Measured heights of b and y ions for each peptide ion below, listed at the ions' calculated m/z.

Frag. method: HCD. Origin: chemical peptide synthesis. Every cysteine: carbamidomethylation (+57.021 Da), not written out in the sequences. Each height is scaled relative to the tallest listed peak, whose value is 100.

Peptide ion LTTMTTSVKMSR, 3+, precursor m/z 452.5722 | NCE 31
Masse 175.119 Int. 12 (y1)
Masse 215.139 Int. 36 (b2)
Masse 261.147 Int. 4 (y4(2+))
Masse 262.151 Int. 13 (y2)
Masse 310.681 Int. 3 (y5(2+))
Masse 354.197 Int. 12 (y6(2+))
Masse 393.191 Int. 35 (y3)
Masse 404.721 Int. 29 (y7(2+))
Masse 455.245 Int. 74 (y8(2+))
Masse 520.765 Int. 64 (y9(2+))
Masse 521.286 Int. 69 (y4)
Masse 571.289 Int. 81 (y10(2+))
Masse 591.299 Int. 5 (b11(2+))
Masse 620.355 Int. 30 (y5)
Masse 621.813 Int. 43 (y11(2+))
Masse 707.387 Int. 65 (y6)
Masse 808.435 Int. 63 (y7)
Masse 909.482 Int. 100 (y8)
Masse 1040.523 Int. 22 (y9)

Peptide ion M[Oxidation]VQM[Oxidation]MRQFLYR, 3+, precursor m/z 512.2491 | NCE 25
Masse 175.119 Int. 2 (y1)
Masse 226.137 Int. 1 (y3(2+))
Masse 247.111 Int. 9 (b2)
Masse 299.671 Int. 1 (y4(2+))
Masse 338.182 Int. 3 (y2)
Masse 375.170 Int. 3 (b3)
Masse 405.177 Int. 1 (b6(2+))
Masse 441.751 Int. 7 (y6(2+))
Masse 451.266 Int. 5 (y3)
Masse 469.206 Int. 1 (b7(2+))
Masse 507.271 Int. 9 (y7(2+))
Masse 522.205 Int. 1 (b4)
Masse 542.740 Int. 1 (b8(2+))
Masse 580.789 Int. 21 (y8(2+))
Masse 598.335 Int. 4 (y4)
Masse 644.818 Int. 100 (y9(2+))
Masse 653.246 Int. 1 (b5)
Masse 694.352 Int. 19 (y10(2+))
Masse 726.393 Int. 2 (y5)

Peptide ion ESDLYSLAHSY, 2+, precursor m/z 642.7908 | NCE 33
Masse 182.081 Int. 15 (y1)
Masse 217.082 Int. 26 (b2)
Masse 269.113 Int. 7 (y2)
Masse 332.109 Int. 60 (b3)
Masse 406.172 Int. 90 (y3)
Masse 420.698 Int. 3 (y7(2+))
Masse 445.193 Int. 7 (b4)
Masse 477.209 Int. 41 (y4)
Masse 590.293 Int. 23 (y5)
Masse 677.325 Int. 100 (y6)
Masse 840.389 Int. 82 (y7)
Masse 953.473 Int. 12 (y8)
Masse 1068.500 Int. 24 (y9)
Masse 1155.532 Int. 5 (y10)

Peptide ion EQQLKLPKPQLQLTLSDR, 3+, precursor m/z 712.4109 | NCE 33
Masse 175.119 Int. 60 (y1)
Masse 258.108 Int. 45 (b2)
Masse 290.146 Int. 4 (y2)
Masse 377.178 Int. 14 (y3)
Masse 386.167 Int. 37 (b3)
Masse 490.262 Int. 15 (y4)
Masse 499.251 Int. 16 (b4)
Masse 537.301 Int. 3 (y9(2+))
Masse 585.828 Int. 99 (y10(2+))
Masse 591.310 Int. 55 (y5)
Masse 595.848 Int. 3 (b10(2+))
Masse 627.346 Int. 12 (b5)
Masse 649.875 Int. 21 (y11(2+))
Masse 652.390 Int. 4 (b11(2+))
Masse 698.401 Int. 65 (y12(2+))
Masse 704.394 Int. 68 (y6)
Masse 740.430 Int. 36 (b6)
Masse 754.943 Int. 46 (y13(2+))
Masse 818.991 Int. 43 (y14(2+))
Masse 832.452 Int. 63 (y7)
Masse 875.533 Int. 29 (y15(2+))
Masse 939.562 Int. 17 (y16(2+))
Masse 945.536 Int. 63 (y8)
Masse 1073.595 Int. 19 (y9)
Masse 1170.648 Int. 100 (y10)
Masse 1298.743 Int. 7 (y11)
Masse 1395.795 Int. 30 (y12)

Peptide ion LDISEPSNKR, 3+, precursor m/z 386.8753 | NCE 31
Masse 175.119 Int. 16 (y1)
Masse 229.118 Int. 31 (b2)
Masse 301.174 Int. 53 (y5(2+))
Masse 303.214 Int. 3 (y2)
Masse 365.696 Int. 3 (y6(2+))
Masse 409.212 Int. 24 (y7(2+))
Masse 417.257 Int. 4 (y3)
Masse 465.754 Int. 13 (y8(2+))
Masse 504.289 Int. 11 (y4)
Masse 523.267 Int. 14 (y9(2+))
Masse 601.342 Int. 100 (y5)
Masse 730.384 Int. 16 (y6)
Masse 817.416 Int. 54 (y7)

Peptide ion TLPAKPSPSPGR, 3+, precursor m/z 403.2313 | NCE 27
Masse 165.100 Int. 1 (y3(2+))
Masse 175.119 Int. 1 (y1)
Masse 215.139 Int. 19 (b2)
Masse 232.140 Int. 1 (y2)
Masse 257.143 Int. 3 (y5(2+))
Masse 329.193 Int. 7 (y3)
Masse 349.185 Int. 3 (y7(2+))
Masse 413.233 Int. 16 (y8(2+))
Masse 416.225 Int. 2 (y4)
Masse 448.751 Int. 4 (y9(2+))
Masse 488.777 Int. 2 (b10(2+))
Masse 497.277 Int. 100 (y10(2+))
Masse 513.278 Int. 5 (y5)
Masse 553.819 Int. 1 (y11(2+))
Masse 600.310 Int. 2 (y6)
Masse 697.363 Int. 49 (y7)
Masse 825.458 Int. 1 (y8)
Masse 896.495 Int. 1 (y9)

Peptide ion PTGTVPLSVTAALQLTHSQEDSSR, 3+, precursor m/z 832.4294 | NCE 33
Masse 175.119 Int. 69 (y1)
Masse 199.108 Int. 75 (b2)
Masse 256.129 Int. 44 (b3)
Masse 349.183 Int. 42 (y3)
Masse 357.177 Int. 99 (b4)
Masse 456.245 Int. 53 (b5)
Masse 473.205 Int. 25 (y8(2+))
Masse 771.879 Int. 14 (y14(2+))
Masse 808.343 Int. 42 (y7)
Masse 822.403 Int. 18 (y15(2+))
Masse 915.453 Int. 18 (y17(2+))
Masse 945.402 Int. 41 (y8)
Masse 1020.521 Int. 100 (y19(2+))
Masse 1046.450 Int. 54 (y9)
Masse 1159.534 Int. 52 (y10)
Masse 1287.592 Int. 43 (y11)
Masse 1400.676 Int. 29 (y12)
Masse 1471.714 Int. 26 (y13)

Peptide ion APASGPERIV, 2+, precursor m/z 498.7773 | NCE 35
Masse 118.086 Int. 1 (y1)
Masse 169.097 Int. 61 (b2)
Masse 231.170 Int. 1 (y2)
Masse 240.134 Int. 10 (b3)
Masse 307.187 Int. 6 (y5(2+))
Masse 327.166 Int. 3 (b4)
Masse 335.698 Int. 2 (y6(2+))
Masse 379.214 Int. 1 (y7(2+))
Masse 383.696 Int. 2 (b8(2+))
Masse 387.271 Int. 8 (y3)
Masse 463.259 Int. 22 (y9(2+))
Masse 516.314 Int. 2 (y4)
Masse 613.367 Int. 26 (y5)
Masse 670.388 Int. 42 (y6)
Masse 757.420 Int. 100 (y7)
Masse 766.384 Int. 1 (b8)
Masse 828.457 Int. 95 (y8)
Masse 925.510 Int. 8 (y9)

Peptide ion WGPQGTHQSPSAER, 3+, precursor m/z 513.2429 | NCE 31
Masse 175.119 Int. 20 (y1)
Masse 244.108 Int. 8 (b2)
Masse 280.145 Int. 13 (y5(2+))
Masse 323.661 Int. 1 (y6(2+))
Masse 341.161 Int. 2 (b3)
Masse 375.199 Int. 4 (y3)
Masse 382.677 Int. 9 (b7(2+))
Masse 456.220 Int. 12 (y8(2+))
Masse 462.231 Int. 10 (y4)
Masse 506.744 Int. 5 (y9(2+))
Masse 526.241 Int. 3 (b5)
Masse 535.255 Int. 22 (y10(2+))
Masse 559.283 Int. 65 (y5)
Masse 582.265 Int. 5 (b11(2+))
Masse 599.284 Int. 8 (y11(2+))
Masse 646.315 Int. 52 (y6)
Masse 647.810 Int. 61 (y12(2+))
Masse 676.321 Int. 100 (y13(2+))
Masse 764.347 Int. 3 (b7)
Masse 774.374 Int. 28 (y7)
Masse 911.433 Int. 15 (y8)
Masse 1012.481 Int. 4 (y9)
Masse 1069.502 Int. 12 (y10)
Masse 1197.561 Int. 3 (y11)

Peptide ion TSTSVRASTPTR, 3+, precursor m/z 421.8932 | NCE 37
Masse 175.119 Int. 61 (y1)
Masse 187.113 Int. 9 (y3(2+))
Masse 189.087 Int. 32 (b2)
Masse 276.167 Int. 7 (y2)
Masse 373.219 Int. 36 (y3)
Masse 394.722 Int. 7 (y7(2+))
Masse 444.257 Int. 25 (y8(2+))
Masse 474.267 Int. 10 (y4)
Masse 487.773 Int. 66 (y9(2+))
Masse 538.296 Int. 100 (y10(2+))
Masse 545.280 Int. 4 (b11(2+))
Masse 561.299 Int. 24 (y5)
Masse 581.812 Int. 79 (y11(2+))
Masse 632.336 Int. 45 (y6)
Masse 703.373 Int. 14 (b7)
Masse 790.405 Int. 8 (b8)
Masse 988.506 Int. 4 (b10)

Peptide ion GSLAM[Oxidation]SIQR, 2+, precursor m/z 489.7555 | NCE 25
Masse 145.061 Int. 5 (b2)
Masse 175.119 Int. 15 (y1)
Masse 258.145 Int. 27 (b3)
Masse 303.178 Int. 18 (y2)
Masse 325.668 Int. 7 (y5(2+))
Masse 329.182 Int. 17 (b4)
Masse 361.187 Int. 23 (y6(2+))
Masse 416.262 Int. 10 (y3)
Masse 417.729 Int. 58 (y7(2+))
Masse 461.245 Int. 8 (y8(2+))
Masse 476.217 Int. 7 (b5)
Masse 503.294 Int. 48 (y4)
Masse 563.249 Int. 1 (b6)
Masse 650.329 Int. 79 (y5)
Masse 676.333 Int. 2 (b7)
Masse 721.366 Int. 100 (y6)
Masse 804.392 Int. 2 (b8)
Masse 834.450 Int. 13 (y7)